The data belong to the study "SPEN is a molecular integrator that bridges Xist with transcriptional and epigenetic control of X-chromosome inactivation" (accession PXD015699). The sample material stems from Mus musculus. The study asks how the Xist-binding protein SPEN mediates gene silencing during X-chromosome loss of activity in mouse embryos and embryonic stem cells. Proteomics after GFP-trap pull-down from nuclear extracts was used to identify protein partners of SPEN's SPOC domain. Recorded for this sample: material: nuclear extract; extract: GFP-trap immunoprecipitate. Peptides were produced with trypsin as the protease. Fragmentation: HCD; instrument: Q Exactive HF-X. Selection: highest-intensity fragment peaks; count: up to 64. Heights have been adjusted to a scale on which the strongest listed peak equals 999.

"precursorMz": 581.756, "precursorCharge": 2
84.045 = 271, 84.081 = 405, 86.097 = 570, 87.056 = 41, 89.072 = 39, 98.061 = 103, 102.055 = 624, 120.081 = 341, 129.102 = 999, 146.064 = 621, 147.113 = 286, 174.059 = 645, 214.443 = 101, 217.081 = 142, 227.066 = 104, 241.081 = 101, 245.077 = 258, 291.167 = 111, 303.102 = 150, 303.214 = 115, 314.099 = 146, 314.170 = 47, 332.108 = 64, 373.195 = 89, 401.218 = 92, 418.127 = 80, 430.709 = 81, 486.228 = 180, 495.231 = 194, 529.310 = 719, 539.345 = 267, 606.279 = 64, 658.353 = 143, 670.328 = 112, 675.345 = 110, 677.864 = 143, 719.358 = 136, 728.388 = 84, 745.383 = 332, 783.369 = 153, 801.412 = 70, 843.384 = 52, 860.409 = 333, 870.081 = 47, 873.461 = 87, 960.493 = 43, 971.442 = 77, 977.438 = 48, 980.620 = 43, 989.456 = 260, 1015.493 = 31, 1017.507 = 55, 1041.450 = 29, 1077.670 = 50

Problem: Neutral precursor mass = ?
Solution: With 1.00728 as the proton mass, (m/z − 1.00728) × 2 = 1161.497 Da.

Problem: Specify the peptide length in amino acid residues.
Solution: Number of residues: 9.

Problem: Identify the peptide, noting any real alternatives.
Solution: [+42.0106]-MEDSEPERK
Probability: 0.99

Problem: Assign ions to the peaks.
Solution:
y1 147.113
y2 303.214
y4 529.310
y5 658.353
y6 745.383
y6(2+) 373.195
y7 860.409
y7(2+) 430.709
y8 989.456
y8(2+) 495.231
b1 174.059
b2 303.102
b3 418.127
y1-18 129.102
y7-17 843.384
y8-18 971.442
y8-18(2+) 486.228
a1 146.064
SE internal 217.081
ED-18 internal 227.066
ED internal 245.077
EDS-18 internal 314.099
EDS internal 332.108
immonium E-18 84.045
immonium K-17 84.081
immonium E 102.055
Probably co-isolated: FGGSRTGPLSGK [z=2] - y3 291.167, b9 873.461, b10 960.493, b11 1017.507